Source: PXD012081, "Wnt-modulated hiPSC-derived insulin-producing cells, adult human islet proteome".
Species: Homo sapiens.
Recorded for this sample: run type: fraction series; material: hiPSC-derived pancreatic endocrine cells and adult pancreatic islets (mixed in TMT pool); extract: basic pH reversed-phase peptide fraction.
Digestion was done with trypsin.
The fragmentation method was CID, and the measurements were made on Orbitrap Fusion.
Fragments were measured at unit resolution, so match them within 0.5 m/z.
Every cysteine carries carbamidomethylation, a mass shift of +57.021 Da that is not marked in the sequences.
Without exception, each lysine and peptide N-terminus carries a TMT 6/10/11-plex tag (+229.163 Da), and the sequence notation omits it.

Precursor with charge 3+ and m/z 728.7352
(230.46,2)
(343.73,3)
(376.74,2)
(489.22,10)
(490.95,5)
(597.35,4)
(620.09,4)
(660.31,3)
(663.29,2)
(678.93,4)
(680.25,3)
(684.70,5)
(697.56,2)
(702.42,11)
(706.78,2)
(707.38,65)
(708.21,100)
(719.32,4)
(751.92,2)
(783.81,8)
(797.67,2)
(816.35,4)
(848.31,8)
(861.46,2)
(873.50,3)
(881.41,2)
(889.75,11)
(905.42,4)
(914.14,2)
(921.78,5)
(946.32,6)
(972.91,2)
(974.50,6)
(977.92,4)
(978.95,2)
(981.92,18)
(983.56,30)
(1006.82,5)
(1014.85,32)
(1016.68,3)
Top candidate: LM[Oxidation]EEIMSEKENK
Confidence: 0.85
Also possible: LMEEIM[Oxidation]SEKENK (prob. 0.05)
Modifications: oxidation on M2
Monoisotopic mass: 2183.1786 Da
Precursor error: +2.4 ppm
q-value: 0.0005
Source protein: Probable ATP-dependent RNA helicase DDX5 (DDX5, P17844)
Location: 332-343
Protein's organism: Homo sapiens
Measured neutral mass: 2183.184 Da
Ions assigned (best match):
* 489.22 = y4++
* 848.31 = y10++ or b10++
* 861.46 = b5+
* 921.78 = y11++
* 974.50 = b6-H2O+